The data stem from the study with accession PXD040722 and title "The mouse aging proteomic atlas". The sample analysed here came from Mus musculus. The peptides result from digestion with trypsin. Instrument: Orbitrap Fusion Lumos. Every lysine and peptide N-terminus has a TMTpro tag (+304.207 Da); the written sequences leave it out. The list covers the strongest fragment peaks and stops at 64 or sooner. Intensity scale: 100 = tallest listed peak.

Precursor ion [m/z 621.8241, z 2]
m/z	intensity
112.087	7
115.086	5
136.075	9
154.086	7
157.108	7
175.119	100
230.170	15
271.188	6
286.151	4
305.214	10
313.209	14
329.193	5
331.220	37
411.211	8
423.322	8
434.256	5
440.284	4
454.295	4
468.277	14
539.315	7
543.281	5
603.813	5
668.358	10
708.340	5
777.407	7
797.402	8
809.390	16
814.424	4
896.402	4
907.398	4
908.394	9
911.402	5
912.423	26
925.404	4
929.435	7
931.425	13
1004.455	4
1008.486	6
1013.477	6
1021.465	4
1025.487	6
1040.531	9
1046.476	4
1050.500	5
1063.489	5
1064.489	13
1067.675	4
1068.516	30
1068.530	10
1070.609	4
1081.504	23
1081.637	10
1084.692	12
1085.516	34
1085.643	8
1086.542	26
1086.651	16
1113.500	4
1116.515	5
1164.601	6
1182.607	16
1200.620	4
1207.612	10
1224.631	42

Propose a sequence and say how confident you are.
YAEEDRR - 0.95

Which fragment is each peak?
112.087 is imm. R-NH3 | 136.075 is imm. Y | 157.108 is y1-H2O | 175.119 is y1 | 305.214 is intact tag | 313.209 is y2-H2O | 331.220 is y2 | 440.284 is a1 | 468.277 is b1 | 539.315 is b2 | 668.358 is b3 | 797.402 is b4 | 912.423 is b5 | 1040.531 is a6 | 1068.530 is b6

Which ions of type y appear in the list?
y1 and y2.